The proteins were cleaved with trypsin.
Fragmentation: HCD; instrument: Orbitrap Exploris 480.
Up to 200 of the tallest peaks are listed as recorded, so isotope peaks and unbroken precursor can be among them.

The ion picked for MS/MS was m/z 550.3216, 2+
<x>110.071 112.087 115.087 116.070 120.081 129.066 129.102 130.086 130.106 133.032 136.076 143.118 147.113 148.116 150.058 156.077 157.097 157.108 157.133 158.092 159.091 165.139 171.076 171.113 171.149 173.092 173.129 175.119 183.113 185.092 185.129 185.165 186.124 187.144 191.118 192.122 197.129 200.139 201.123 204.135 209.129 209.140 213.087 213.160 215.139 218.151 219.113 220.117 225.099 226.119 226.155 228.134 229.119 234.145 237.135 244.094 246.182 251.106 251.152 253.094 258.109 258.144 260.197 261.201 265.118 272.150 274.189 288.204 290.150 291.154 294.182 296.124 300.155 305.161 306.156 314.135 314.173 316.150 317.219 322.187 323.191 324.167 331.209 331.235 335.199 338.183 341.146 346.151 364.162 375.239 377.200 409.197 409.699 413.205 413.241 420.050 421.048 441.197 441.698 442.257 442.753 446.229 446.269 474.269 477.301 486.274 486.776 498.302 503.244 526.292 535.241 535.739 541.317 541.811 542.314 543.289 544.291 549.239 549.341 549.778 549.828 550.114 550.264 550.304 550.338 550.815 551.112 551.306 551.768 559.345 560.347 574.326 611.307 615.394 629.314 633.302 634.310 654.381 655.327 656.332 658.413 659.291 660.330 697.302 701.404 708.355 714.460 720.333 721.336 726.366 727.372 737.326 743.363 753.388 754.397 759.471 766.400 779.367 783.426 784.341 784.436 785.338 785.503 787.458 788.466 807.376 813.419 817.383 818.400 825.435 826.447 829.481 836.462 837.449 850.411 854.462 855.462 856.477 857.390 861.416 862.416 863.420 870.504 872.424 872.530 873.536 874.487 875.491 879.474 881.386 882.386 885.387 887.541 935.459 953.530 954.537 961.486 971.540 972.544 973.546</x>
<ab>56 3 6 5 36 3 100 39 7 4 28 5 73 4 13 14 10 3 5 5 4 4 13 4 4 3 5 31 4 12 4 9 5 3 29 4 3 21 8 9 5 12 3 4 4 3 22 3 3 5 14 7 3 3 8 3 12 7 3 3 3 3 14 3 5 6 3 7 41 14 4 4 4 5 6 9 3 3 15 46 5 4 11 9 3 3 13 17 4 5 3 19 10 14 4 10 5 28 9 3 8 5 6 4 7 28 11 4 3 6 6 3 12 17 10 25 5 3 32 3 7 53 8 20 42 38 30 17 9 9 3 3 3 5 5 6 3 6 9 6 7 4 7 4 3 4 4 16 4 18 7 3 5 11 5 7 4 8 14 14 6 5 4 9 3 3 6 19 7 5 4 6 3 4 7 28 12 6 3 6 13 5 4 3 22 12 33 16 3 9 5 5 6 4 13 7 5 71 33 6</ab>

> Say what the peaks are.
147.113 → y1
246.182 → y2
317.219 → y3
559.345 → y5
658.413 → y6
787.458 → y7
874.487 → y8
971.540 → y9
486.274 → y9²⁺
226.155 → b2
654.381 → b6
783.426 → b7
854.462 → b8
953.530 → b9
129.102 → y1-H2O
130.086 → y1-NH3
856.477 → y8-H2O
209.129 → b2-NH3
766.400 → b7-NH3
541.317 → parent-H2O²⁺
541.811 → parent-NH3²⁺
296.124 → PSE-H2O internal
300.155 → EAV internal
314.135 → PSE internal
314.173 → LEA internal
316.150 → SEV internal
413.205 → PSEV internal
413.241 → VLEA internal
655.327 → PSEVLE internal
130.106 → y1-H2O M+1
148.116 → y1 M+1
486.776 → y9²⁺ M+1
542.314 → parent-NH3²⁺ M+1
560.347 → y5 M+1
656.332 → PSEVLE internal M+1
784.436 → b7 M+1
788.466 → y7 M+1
855.462 → b8 M+1
875.491 → y8 M+1
954.537 → b9 M+1
972.544 → y9 M+1
973.546 → y9 M+2

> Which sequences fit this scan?
#1 KPSEVLEAVK (prob. 99%)

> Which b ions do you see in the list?
b2, b6, b7, b8 and b9.

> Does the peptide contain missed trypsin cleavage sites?
Zero missed sites.

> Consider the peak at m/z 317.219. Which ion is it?
Ion: y3. m/z: 317.219. Corresponds to the last 3 residues (AVK), charge 1+.